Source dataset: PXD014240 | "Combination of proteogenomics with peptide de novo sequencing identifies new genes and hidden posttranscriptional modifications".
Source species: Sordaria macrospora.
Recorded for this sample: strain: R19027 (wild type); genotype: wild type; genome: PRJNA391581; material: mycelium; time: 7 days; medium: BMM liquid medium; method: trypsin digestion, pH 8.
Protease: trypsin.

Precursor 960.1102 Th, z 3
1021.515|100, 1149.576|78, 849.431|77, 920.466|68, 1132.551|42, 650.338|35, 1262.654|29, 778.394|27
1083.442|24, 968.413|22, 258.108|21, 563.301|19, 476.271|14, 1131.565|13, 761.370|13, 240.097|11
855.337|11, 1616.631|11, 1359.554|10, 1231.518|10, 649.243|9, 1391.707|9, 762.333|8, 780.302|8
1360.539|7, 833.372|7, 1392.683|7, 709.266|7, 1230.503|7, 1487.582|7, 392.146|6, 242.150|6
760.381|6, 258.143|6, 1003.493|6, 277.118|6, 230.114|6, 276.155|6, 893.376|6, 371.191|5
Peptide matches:
1. LC(+305.07)YVALDFEQEIQTAAQSSSLEK (confidence 0.85)
PTMs: glutathionylation on C2 | Monoisotopic mass: 2877.3048 Da | Share of listed intensity explained: 89% | Backbone bonds with an ion: 16 of 22 | Precursor neutral mass: 2877.309 Da | Residues the ladder does not order: L1-A5, S20-L21, E22-K23
Fragment annotation:
1021.515|100 (y10), 1149.576|78 (y11), 849.431|77 (y8), 920.466|68 (y9), 1132.551|42 (y11-NH3), 650.338|35 (y6), 1262.654|29 (y12), 778.394|27 (y7)
1083.442|24 (b7), 968.413|22 (b6), 258.108|21 (int(EQ)), 563.301|19 (y5), 476.271|14 (y4), 1131.565|13 (y11-H2O), 761.370|13 (y7-NH3), 240.097|11 (int(EQ-H2O))
855.337|11 (b5), 1616.631|11 (unassigned), 1359.554|10 (b9), 1231.518|10 (unassigned), 649.243|9 (unassigned), 1391.707|9 (y13), 762.333|8 (unassigned), 780.302|8 (unassigned)
1360.539|7 (unassigned), 833.372|7 (unassigned), 1392.683|7 (unassigned), 709.266|7 (unassigned), 1230.503|7 (b8), 1487.582|7 (unassigned), 392.146|6 (int(DFE)), 242.150|6 (int(IQ))
760.381|6 (y14(2+)), 258.143|6 (y2-H2O), 1003.493|6 (y10-H2O), 277.118|6 (int(FE)), 230.114|6 (int(QT)), 276.155|6 (y2), 893.376|6 (unassigned), 371.191|5 (int(QEI))